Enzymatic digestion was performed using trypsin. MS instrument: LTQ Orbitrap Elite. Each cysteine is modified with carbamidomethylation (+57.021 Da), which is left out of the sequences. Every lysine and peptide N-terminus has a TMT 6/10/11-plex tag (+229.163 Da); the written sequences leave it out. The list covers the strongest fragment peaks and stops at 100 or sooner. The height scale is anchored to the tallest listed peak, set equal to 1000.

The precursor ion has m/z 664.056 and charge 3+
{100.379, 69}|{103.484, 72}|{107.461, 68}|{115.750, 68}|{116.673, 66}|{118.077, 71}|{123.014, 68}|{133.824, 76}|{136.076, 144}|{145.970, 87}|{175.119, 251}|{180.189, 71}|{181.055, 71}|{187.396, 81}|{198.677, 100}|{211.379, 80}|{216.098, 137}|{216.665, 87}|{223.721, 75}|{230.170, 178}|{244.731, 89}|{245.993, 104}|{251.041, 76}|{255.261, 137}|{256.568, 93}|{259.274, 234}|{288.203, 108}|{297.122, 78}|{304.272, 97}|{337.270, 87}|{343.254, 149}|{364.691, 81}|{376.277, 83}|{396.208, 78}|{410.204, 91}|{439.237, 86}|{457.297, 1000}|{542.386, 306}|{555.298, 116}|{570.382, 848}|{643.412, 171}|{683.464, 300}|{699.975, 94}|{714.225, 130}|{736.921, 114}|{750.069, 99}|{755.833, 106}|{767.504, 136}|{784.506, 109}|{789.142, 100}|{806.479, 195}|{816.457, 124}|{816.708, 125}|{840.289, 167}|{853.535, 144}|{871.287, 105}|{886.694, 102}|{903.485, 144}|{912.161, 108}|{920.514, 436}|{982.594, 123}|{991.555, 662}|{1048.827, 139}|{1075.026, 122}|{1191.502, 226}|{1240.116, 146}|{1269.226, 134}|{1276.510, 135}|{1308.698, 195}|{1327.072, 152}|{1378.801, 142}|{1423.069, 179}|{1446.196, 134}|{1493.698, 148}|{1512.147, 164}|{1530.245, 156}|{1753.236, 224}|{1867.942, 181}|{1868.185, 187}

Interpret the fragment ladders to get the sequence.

Given a precursor m/z of 664.056 and a charge of 3+, the neutral mass equals 1989.146 Da.

The y series goes from the C-terminus, and its starting value is water plus a proton (19.018):
y1 175.119: +156.101 = R
y2 288.203: +113.084 = L/I
y(n) 643.412: +355.209 = residues not identified by this step
y(n) 806.479: +163.067 = Y
y(n) 920.514: +114.035 = N
y(n) 991.555: +71.041 = A
From the last y ion to the intact peptide (MH+): 998.60 = residues not identified by this step

b ions in order from the N-terminus, measured from a proton (1.007):
b1 343.254: +342.247 = L/I with the terminal +229.16
b2 457.297: +114.043 = N
b3 570.382: +113.085 = L/I
b4 683.464: +113.082 = L/I
b5 784.506: +101.042 = T

Between the cleavages of b 784.506 and y 991.555, by the precursor mass: 215.10 = a mass that would fit N + T, or Q + S

The steps fix LNLLT{215.10}ANY{355.209}LR, where a mass stands for residues that they leave open. Any L could be I.

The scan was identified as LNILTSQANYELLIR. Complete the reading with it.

215.10 Da is SQ, whose residues add up to 215.091.
355.209 Da is ELL, whose residues add up to 355.211.
Total: 1989.146 Da calculated, 1989.146 Da from the precursor.

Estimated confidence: very strong
Peak labels: 136.076 is imm(Y); 175.119 is y1; 216.098 is internal-SQ; 230.170 is whole tag; 288.203 is y2; 343.254 is b1; 457.297 is b2; 542.386 is a3; 570.382 is b3; 643.412 is y5; 683.464 is b4; 784.506 is b5; 806.479 is y6; 853.535 is b6-H2O; 903.485 is y7-NH3; 920.514 is y7; 991.555 is y8